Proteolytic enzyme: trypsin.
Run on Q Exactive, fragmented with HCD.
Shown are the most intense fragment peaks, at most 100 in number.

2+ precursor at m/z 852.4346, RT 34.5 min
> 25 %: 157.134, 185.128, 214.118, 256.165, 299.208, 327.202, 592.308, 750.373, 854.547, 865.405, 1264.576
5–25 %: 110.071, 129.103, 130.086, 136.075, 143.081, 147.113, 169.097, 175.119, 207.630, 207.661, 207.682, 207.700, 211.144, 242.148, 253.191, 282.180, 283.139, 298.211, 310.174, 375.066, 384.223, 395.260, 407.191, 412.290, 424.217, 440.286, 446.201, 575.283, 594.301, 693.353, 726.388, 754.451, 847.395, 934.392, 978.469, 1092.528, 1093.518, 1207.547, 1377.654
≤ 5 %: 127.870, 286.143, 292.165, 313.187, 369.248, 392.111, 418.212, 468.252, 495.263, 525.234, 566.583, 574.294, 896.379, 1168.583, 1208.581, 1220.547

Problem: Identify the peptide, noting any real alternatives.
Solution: IAAALGDNIN(+0.98)GTPANYK (high)

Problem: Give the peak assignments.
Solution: y1-H2O+ (129.10), y1-NH3+ (130.09), immonium Y (136.08), int AA (143.08), y1+ (147.11), a2+ (157.13), int PA (169.10), b2+ (185.13), int AAA (214.12), int ALG (242.15), b3+ (256.17), int PAN (283.14), y2-H2O+ (292.17), a4+ (299.21), y2+ (310.17), int AALG (313.19), b4+ (327.20), y3-NH3+ (407.19), a5+ (412.29), y3+ (424.22), b5+ (440.29), int PANY (446.20), y4+ (495.26), y5-NH3+ (575.28), y5+ (592.31), y6+ (693.35), b8+ (726.39), y7+ (750.37), y8-H2O+ (847.40), y8+ (865.41), y10+ (1092.53), y11+ (1207.55), y12+ (1264.58), y13+ (1377.65)